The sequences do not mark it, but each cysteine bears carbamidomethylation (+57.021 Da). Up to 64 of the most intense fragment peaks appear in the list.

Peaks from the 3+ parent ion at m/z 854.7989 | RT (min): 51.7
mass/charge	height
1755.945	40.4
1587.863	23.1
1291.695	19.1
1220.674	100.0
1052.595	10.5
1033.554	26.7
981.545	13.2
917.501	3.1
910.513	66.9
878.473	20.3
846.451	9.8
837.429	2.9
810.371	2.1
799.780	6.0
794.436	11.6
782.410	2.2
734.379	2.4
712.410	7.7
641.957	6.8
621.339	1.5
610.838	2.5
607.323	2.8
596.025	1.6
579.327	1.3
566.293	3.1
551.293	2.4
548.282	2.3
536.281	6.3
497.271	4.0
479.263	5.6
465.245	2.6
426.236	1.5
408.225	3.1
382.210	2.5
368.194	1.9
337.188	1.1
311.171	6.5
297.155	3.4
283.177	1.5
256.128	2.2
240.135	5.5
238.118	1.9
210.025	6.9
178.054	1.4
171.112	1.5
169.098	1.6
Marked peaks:
712.410	y7
910.513	y9 +PT
981.545	y10 +A
1052.595	y11 +A
1220.674	y13 +PA
610.838	y13^2
1291.695	y14 +A
1587.863	y17 +PAQ
794.436	y17^2
1755.945	y19 +PA
878.473	y19^2
1033.554	y23^2
171.112	b2 +VA
426.236	b5 +APS
497.271	b6 +A
408.225	b5-H2O
479.263	b6-H2O
169.098	internal AP
238.118	internal APS-H2O
240.135	internal AAP
256.128	internal APS
297.155	internal PAQ
311.171	internal APAA
337.188	internal APAP
368.194	internal APAQ
465.245	internal PAPAQ
536.281	internal PAPAQA
Possible peptides:
  VAAPSAPAAAPAPAQAPAAAPTPARPGSK | 0.90
Molecular formula: C113H184N34O34; Calculated mass: 2561.3714 Da; Explained intensity: 86%; Species: Chlamydomonas reinhardtii; Precursor neutral mass: 2561.375 Da; Order taken from the database: V1-A2, A3-S5, P7-A10, P11-A12, P13-Q15, P17-A18, P21-T22, P23-K29

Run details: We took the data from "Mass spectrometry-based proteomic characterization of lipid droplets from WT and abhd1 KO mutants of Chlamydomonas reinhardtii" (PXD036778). The sample was taken from Chlamydomonas reinhardtii. Sample details: material: isolated lipid droplets; treatment: nitrogen starvation; genotype: wild type. Digestion protease: trypsin. Source instrument: Q Exactive HF.